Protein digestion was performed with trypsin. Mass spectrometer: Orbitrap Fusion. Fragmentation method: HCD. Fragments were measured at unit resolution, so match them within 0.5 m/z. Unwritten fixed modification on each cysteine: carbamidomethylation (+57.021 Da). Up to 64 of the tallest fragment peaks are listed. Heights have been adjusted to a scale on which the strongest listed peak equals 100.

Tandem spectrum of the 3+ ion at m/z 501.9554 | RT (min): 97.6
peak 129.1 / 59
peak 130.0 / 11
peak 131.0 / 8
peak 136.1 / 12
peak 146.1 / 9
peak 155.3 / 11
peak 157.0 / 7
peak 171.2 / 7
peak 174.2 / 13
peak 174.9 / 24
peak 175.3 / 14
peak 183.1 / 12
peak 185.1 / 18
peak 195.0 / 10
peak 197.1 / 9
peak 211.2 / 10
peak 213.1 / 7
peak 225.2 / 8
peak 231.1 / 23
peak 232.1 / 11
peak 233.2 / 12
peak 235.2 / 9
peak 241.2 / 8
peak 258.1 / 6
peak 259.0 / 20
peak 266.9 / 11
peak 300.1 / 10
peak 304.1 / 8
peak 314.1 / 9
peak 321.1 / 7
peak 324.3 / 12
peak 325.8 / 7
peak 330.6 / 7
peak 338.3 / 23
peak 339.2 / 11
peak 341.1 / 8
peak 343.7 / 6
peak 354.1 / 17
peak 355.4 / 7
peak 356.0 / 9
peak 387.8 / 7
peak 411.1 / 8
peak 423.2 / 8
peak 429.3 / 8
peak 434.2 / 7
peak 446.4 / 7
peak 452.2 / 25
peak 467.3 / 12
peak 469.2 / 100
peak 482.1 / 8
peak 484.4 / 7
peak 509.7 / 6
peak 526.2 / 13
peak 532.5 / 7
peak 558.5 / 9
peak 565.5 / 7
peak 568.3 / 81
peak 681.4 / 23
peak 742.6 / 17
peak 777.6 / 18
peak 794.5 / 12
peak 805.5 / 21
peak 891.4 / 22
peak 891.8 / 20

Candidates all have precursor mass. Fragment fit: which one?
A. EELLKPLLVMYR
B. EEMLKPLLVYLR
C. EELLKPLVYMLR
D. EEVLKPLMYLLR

The answer is A, EELLKPLLVMYR.

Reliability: 99%
Fragment matches:
469.2,y3
568.3,y4
452.2,y3-NH3
174.9,y1
338.3,y2
681.4,y5
231.1,a2
891.4,y7
805.5,b7-H2O
259.0,b2
354.1,b3-H2O
794.5,y6
136.1,immonium Y
467.3,b4-H2O
235.2,y3^2
356.0,b6^2
157.0,y1-H2O
321.1,y2-NH3
446.4,y7^2